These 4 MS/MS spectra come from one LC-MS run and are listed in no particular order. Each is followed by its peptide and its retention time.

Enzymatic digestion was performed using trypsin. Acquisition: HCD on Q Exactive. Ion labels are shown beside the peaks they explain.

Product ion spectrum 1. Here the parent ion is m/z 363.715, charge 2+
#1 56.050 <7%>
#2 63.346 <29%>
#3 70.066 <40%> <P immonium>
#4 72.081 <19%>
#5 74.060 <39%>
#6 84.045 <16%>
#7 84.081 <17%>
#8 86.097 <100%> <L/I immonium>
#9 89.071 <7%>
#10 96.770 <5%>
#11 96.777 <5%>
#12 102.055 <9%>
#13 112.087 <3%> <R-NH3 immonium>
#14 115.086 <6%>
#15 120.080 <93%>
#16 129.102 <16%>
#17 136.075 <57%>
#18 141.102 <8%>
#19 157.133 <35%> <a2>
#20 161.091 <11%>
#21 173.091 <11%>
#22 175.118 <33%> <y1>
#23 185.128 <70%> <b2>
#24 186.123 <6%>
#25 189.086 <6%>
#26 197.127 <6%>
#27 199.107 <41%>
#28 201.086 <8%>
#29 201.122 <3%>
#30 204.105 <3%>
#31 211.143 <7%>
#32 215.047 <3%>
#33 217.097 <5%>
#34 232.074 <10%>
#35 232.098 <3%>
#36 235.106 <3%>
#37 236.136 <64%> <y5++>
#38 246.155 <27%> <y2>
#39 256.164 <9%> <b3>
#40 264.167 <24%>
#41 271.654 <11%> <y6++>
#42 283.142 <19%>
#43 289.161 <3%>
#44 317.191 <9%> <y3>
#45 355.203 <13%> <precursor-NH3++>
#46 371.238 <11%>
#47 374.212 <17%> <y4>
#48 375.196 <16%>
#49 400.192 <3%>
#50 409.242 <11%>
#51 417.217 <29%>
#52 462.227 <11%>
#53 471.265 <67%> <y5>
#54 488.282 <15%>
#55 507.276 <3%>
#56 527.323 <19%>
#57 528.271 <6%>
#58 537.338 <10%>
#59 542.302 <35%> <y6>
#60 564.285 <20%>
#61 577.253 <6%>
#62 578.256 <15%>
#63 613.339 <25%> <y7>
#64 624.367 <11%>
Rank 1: IAAPGAAR
Certainty: 0.99
Runners-up: none close
RT: 56.7 min

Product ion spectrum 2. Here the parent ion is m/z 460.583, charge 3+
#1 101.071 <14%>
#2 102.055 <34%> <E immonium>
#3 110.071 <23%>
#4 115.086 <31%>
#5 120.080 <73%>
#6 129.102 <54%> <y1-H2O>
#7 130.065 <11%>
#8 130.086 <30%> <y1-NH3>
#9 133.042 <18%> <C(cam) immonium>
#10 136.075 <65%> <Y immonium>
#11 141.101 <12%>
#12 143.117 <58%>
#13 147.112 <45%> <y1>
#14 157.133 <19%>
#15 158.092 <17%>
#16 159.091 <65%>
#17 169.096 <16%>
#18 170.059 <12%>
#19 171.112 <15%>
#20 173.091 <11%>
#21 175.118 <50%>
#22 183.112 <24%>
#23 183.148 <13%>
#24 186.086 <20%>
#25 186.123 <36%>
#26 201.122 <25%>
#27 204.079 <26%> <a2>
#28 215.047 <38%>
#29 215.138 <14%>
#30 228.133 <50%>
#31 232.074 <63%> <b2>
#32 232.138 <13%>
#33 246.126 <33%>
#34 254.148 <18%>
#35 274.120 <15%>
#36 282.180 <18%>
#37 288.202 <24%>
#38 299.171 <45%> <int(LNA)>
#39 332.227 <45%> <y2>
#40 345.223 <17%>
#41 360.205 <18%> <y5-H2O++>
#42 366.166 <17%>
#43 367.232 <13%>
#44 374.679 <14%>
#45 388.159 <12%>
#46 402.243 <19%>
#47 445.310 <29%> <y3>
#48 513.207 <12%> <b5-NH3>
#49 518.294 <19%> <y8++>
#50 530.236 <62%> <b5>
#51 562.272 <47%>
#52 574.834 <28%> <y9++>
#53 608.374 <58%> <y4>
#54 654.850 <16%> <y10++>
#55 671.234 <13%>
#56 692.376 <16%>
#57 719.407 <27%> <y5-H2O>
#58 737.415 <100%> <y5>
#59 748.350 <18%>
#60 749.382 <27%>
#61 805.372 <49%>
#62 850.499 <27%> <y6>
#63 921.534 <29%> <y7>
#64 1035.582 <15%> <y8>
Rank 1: AC[Carbamidomethyl]LNAIEYLK[Carbamidomethyl]K
Certainty: 0.90
Runners-up: none close
RT: 137.4 min

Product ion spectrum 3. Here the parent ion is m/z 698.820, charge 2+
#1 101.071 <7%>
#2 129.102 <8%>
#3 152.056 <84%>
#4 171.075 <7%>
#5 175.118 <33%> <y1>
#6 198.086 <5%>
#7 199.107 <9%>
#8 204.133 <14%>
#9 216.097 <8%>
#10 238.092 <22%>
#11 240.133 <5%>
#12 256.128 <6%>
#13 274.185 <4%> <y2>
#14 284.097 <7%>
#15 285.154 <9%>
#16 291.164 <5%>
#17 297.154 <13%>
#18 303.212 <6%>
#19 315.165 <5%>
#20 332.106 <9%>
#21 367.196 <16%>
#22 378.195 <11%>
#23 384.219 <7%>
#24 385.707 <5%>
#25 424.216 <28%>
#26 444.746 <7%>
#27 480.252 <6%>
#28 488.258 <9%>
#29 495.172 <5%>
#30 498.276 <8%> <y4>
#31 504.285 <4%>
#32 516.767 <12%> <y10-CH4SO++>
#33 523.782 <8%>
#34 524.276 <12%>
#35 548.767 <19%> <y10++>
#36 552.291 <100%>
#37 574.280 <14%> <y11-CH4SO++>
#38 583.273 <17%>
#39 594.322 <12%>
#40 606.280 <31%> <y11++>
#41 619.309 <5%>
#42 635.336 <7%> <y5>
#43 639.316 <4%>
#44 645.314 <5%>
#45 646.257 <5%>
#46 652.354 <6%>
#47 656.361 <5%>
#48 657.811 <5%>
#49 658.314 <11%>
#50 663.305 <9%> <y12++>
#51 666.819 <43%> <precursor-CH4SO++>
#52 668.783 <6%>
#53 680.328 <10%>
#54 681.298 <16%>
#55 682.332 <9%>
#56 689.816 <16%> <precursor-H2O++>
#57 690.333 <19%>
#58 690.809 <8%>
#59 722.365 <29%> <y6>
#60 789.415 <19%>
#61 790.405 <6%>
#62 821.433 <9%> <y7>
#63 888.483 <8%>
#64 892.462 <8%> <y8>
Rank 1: ANN[Deamidated]GM[Oxidation]AVSHSHVR
Certainty: 0.98
Runners-up: none close
RT: 47.5 min

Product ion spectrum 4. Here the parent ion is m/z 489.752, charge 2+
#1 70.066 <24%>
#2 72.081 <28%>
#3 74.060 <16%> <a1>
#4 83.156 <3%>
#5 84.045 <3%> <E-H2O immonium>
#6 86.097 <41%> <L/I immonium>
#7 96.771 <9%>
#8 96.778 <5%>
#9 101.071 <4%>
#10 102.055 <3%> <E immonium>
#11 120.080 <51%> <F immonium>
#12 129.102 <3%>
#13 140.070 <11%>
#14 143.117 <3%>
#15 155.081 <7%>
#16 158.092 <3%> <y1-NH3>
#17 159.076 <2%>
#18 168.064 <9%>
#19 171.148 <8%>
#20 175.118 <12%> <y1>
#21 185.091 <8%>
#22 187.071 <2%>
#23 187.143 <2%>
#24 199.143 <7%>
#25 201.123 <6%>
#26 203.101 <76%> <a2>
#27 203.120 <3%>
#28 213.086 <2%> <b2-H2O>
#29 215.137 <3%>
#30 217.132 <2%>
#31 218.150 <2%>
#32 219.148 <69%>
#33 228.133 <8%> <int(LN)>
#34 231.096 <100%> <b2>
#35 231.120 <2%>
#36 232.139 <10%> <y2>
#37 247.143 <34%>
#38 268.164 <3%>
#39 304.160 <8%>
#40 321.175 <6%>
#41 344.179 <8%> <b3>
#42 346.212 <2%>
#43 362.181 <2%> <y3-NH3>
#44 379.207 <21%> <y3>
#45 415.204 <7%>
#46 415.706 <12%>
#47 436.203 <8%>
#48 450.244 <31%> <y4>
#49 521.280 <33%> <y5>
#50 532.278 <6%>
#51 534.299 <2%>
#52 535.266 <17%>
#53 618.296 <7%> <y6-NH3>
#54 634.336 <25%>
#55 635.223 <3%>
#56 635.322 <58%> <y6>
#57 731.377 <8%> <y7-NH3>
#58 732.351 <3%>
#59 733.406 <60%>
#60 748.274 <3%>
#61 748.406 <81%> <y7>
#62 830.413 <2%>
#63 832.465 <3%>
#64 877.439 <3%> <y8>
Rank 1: TELNAAFGR
Certainty: 0.99
Runners-up: none close
RT: 111.1 min